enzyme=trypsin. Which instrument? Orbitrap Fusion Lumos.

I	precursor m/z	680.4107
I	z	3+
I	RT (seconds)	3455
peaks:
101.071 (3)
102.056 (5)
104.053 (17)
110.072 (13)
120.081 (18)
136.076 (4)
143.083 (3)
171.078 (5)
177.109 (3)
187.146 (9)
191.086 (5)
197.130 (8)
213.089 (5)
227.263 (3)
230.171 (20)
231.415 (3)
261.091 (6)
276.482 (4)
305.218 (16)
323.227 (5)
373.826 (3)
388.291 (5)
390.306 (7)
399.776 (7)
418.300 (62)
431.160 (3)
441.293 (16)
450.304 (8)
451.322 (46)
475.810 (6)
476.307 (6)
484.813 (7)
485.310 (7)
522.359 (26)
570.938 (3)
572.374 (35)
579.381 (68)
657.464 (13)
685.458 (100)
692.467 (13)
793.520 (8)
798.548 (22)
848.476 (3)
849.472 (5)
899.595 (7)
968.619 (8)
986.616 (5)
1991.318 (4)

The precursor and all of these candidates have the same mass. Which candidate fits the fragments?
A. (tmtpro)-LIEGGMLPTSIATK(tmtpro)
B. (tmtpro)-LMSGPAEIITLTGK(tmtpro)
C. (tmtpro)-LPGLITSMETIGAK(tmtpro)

Choice C ((tmtpro)-LPGLITSMETIGAK(tmtpro)).

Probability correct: 0.99
What each peak is: 685.46 is b4, 579.38 is y3, 418.30 is b1, 451.32 is y1, 572.37 is b3, 522.36 is y2, 798.55 is b5, 104.05 is immonium M, 305.22 is tag ion, 692.47 is y4, 657.46 is a4, 793.52 is y5, 968.62 is b7-H2O, 899.60 is b6, 390.31 is a1, 261.09 is internal ME, 986.62 is b7, 102.06 is immonium E